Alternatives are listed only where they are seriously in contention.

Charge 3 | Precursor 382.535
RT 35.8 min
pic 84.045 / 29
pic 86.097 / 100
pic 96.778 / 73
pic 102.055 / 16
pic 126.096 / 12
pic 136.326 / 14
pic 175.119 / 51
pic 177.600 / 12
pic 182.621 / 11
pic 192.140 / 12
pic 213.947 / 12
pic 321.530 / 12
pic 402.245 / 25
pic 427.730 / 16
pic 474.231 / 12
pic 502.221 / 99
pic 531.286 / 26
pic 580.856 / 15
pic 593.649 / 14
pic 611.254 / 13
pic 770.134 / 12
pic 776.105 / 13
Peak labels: 84.045 (immonium E-H2O), 86.097 (immonium L/I), 102.055 (immonium E), 175.119 (y1), 402.245 (y3), 474.231 (a4), 502.221 (b4), 531.286 (y4)
Suggested sequence: SREEIEQVR
ID confidence: confident, 98%
Modifications: none | Intensity explained: 60% | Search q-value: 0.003 | Source protein: Septation ring formation regulator EzrA (ezrA, O34894) | Residues: 136-144 | Organism: Bacillus subtilis

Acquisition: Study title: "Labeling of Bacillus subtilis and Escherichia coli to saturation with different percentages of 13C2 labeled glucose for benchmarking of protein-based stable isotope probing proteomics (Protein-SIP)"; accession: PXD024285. The study's record names Escherichia coli and Bacillus subtilis subsp. subtilis 6051-HGW. Sample details: strain: ATCC 6051; material: cells; medium: Bacillus minimal medium with glucose; treatment: glucose-2-13C labeling; dose: 0% 13C2 glucose (natural abundance). The peptides come from proteins digested with trypsin. Mass spectrometer: Q Exactive Plus. Fragmentation method: HCD.